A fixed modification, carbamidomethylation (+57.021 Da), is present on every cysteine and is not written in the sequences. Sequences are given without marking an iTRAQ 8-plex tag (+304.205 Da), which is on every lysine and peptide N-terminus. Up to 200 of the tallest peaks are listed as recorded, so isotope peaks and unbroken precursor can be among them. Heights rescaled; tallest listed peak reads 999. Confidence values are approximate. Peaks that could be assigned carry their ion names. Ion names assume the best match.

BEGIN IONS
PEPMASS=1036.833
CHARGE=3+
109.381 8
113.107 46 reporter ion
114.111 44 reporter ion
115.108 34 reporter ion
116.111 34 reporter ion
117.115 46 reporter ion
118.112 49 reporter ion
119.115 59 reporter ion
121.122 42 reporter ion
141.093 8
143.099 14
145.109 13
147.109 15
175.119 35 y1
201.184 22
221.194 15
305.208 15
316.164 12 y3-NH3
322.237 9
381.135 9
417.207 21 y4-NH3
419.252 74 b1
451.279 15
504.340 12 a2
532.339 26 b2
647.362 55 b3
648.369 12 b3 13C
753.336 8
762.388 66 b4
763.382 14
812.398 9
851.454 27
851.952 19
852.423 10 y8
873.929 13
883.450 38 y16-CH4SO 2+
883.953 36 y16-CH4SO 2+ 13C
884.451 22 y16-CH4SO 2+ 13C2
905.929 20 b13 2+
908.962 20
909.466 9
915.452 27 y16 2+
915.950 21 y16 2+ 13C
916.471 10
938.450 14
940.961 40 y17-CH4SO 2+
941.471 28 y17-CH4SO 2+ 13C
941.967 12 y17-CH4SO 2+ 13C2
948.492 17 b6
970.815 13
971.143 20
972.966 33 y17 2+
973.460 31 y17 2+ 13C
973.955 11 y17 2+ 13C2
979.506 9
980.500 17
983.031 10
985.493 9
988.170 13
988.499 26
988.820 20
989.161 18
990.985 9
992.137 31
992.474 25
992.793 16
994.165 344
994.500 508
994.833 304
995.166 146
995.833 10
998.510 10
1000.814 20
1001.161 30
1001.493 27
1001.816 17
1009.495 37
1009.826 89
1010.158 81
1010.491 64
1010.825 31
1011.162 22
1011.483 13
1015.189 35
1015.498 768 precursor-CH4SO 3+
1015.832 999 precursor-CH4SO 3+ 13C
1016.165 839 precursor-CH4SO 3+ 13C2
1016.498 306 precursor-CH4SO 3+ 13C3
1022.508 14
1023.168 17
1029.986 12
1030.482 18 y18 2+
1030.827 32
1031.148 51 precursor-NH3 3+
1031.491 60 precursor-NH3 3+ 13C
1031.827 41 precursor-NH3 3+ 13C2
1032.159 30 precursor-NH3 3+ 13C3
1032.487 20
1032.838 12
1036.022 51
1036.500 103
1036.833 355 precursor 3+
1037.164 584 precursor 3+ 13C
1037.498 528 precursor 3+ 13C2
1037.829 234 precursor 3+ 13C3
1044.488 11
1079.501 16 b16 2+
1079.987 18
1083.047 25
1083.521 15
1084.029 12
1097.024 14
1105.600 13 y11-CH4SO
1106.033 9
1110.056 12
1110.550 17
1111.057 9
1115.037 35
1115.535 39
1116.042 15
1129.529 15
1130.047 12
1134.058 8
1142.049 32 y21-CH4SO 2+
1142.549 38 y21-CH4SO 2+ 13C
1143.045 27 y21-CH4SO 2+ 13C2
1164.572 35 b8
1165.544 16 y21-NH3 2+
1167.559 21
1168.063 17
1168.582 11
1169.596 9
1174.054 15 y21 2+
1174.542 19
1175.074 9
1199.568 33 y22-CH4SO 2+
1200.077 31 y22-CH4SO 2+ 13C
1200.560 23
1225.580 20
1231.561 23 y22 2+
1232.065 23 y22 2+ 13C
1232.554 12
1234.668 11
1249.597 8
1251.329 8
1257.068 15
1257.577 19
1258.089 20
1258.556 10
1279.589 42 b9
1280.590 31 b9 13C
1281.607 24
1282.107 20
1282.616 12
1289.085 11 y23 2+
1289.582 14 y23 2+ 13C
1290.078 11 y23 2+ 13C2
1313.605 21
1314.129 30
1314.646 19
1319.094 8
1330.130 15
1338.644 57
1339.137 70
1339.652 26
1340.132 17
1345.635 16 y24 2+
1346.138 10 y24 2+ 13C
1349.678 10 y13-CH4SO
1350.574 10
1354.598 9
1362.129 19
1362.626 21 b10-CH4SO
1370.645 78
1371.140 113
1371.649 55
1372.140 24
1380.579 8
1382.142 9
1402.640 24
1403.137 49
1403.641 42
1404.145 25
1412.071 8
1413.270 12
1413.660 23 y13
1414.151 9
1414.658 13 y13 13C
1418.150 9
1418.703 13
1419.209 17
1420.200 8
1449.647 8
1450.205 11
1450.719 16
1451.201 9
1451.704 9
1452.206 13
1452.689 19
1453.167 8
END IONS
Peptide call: NLDDSVTDDM(ox)LRDEFAVM(ox)GTITSAR
ID confidence: almost certain, 99%
Also possible: none in contention
Modified residues: oxidation on M10 and oxidation on M18; Calculated monoisotopic mass: 3107.4694 Da; Matched intensity: 61%; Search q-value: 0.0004; From protein: Polyadenylate-binding protein (PHATRDRAFT_23959, B7GDQ3); Location: 333-357; Protein's organism: Phaeodactylum tricornutum; Residues the ladder does not order: S5-V6, M10-R12, E14-A16, M18-A24

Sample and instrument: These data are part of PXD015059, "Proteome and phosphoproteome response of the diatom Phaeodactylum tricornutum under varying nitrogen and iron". Taxonomy: Phaeodactylum tricornutum. Experimental condition: material: cells. Protein digestion was performed with trypsin. The mass spectrometer was LTQ Orbitrap Velos.